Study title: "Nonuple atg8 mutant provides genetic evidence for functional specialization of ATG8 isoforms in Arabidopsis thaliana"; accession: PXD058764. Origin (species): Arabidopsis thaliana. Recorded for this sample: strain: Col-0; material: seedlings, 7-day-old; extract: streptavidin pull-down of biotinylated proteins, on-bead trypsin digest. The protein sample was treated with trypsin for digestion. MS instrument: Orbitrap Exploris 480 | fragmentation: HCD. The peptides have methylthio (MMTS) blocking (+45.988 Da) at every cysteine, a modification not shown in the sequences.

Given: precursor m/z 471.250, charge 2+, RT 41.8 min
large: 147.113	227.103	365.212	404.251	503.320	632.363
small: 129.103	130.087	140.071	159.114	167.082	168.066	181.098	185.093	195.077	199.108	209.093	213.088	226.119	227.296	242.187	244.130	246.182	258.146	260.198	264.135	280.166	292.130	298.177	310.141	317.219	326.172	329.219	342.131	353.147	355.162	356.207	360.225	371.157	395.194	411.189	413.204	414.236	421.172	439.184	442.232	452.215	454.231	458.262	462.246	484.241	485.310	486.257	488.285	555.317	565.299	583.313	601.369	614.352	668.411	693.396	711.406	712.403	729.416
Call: (pyro)-ETPEVSGLK
Probability correct: 0.75
Close rivals: anything else, probability 0.25
Peak identities: 129.103 [y1-H2O] | 130.087 [y1-NH3] | 147.113 [y1] | 181.098 [TP-H2O internal] | 185.093 [a2] | 195.077 [b2-H2O] | 199.108 [TP internal] | 209.093 [PE-H2O internal] | 213.088 [b2] | 226.119 [VSG-H2O internal] | 227.103 [PE internal] | 242.187 [y2-H2O] | 244.130 [VSG internal] | 258.146 [SGL internal] | 260.198 [y2] | 292.130 [b3-H2O] | 310.141 [b3] | 317.219 [y3] | 326.172 [PEV internal] | 356.207 [y7-H2O++] | 365.212 [y7++] | 404.251 [y4] | 411.189 [a4] | 413.204 [PEVS internal] | 421.172 [b4-H2O] | 439.184 [b4] | 462.246 [precursor-H2O++] | 485.310 [y5-H2O] | 503.320 [y5] | 583.313 [PEVSGL internal] | 614.352 [y6-H2O] | 632.363 [y6] | 711.406 [y7-H2O] | 729.416 [y7]